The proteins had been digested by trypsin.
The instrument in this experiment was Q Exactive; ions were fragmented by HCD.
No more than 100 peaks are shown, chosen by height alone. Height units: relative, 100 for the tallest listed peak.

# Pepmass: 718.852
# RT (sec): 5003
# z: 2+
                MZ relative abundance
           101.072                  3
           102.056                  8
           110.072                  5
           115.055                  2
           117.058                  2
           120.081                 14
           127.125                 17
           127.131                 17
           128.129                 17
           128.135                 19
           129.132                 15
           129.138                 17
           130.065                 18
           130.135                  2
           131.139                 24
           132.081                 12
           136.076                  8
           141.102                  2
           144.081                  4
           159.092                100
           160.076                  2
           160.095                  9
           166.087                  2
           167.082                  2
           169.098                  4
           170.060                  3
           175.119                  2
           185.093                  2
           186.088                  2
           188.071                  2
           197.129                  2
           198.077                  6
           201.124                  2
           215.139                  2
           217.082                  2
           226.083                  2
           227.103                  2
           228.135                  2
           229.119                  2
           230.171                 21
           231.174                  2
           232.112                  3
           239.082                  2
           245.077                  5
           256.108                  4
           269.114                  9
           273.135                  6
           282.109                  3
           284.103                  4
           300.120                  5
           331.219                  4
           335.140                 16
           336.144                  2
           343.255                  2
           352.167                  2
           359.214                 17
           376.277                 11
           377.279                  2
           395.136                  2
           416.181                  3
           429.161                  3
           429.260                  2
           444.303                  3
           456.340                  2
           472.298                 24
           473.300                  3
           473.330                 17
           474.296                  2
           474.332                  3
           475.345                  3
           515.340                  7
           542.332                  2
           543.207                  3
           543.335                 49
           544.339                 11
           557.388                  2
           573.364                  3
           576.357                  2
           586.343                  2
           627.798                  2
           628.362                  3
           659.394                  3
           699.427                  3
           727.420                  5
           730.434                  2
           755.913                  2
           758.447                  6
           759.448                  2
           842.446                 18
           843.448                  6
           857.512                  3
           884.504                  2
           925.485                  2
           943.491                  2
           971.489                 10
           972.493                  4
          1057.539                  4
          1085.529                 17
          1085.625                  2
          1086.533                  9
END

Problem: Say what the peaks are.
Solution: 166.087 = y1, 352.167 = y2, 359.214 = b1, 472.298 = b2, 543.335 = b3, 727.420 = b5, 842.446 = b6, 971.489 = b7, 1085.529 = b8, 331.219 = a1, 444.303 = a2, 515.340 = a3, 699.427 = a5, 943.491 = a7, 1057.539 = a8, 141.102 = internal AP-CO, 167.082 = internal PS-H2O, 169.098 = internal AP, 185.093 = internal PS, 217.082 = internal DE-CO, 245.077 = internal DE, 282.109 = internal PSD-H2O, 300.120 = internal PSD, 429.161 = internal PSDE, 543.207 = internal PSDEN, 102.056 = imm(E), 120.081 = imm(F), 159.092 = imm(W), 230.171 = cleaved tag, 127.125 = reporter ion, 127.131 = reporter ion, 128.129 = reporter ion, 128.135 = reporter ion, 129.132 = reporter ion, 129.138 = reporter ion, 130.135 = reporter ion, 131.139 = reporter ion, 160.095 = imm(W) M+1, 231.174 = cleaved tag M+1, 473.300 = b2 M+1, 544.339 = b3 M+1, 843.448 = b6 M+1, 972.493 = b7 M+1, 1086.533 = b8 M+1

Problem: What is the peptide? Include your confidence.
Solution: [+229.1629]-ELAPSDENWF
Certainty: secure, 99%

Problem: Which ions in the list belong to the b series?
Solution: b1, b2, b3, b5, b6, b7 and b8.

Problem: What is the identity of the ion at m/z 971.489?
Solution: Ion b7 is the peak at m/z 971.489: the first 7 residues (ELAPSDE), charge 1+.